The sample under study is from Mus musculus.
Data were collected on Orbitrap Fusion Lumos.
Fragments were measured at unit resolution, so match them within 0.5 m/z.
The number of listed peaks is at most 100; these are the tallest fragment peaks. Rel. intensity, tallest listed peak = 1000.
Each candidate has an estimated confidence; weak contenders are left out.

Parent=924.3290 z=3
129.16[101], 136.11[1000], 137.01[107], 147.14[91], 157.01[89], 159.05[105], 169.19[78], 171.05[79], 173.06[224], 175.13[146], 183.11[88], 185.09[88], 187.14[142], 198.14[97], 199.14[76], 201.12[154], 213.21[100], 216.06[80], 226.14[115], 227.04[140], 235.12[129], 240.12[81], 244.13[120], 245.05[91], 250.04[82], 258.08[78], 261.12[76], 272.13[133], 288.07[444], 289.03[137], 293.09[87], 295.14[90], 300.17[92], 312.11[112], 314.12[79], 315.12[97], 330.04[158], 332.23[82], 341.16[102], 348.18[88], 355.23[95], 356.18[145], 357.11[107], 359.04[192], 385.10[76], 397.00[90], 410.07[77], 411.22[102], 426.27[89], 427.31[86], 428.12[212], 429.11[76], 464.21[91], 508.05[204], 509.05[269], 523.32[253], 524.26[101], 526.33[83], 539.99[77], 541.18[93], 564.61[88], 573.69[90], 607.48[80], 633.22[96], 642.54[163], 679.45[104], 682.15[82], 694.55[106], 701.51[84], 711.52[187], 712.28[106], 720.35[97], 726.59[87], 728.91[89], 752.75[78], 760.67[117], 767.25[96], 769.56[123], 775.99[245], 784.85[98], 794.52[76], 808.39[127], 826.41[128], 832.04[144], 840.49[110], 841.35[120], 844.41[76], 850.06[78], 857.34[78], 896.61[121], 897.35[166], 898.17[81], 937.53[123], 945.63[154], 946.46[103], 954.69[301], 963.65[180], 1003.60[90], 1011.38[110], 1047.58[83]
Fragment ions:
y1: 175.13
y2: 272.13
y4: 426.27
y5: 523.32
y6: 679.45
y7: 808.39
b2: 173.06
b3: 288.07
b4: 359.04
y5+i: 524.26
Matches:
1. DGDALDLEES[+79.9663]S[+79.9663]S[+79.9663]S[+79.9663]EHAERPPGPR: near certain
Modified residues: phosphorylation on S10, phosphorylation on S11, phosphorylation on S12 and phosphorylation on S13; Elemental formula: C99H159N31O54P4; Calculated monoisotopic mass: 2769.9599 Da; Matched intensity: 14%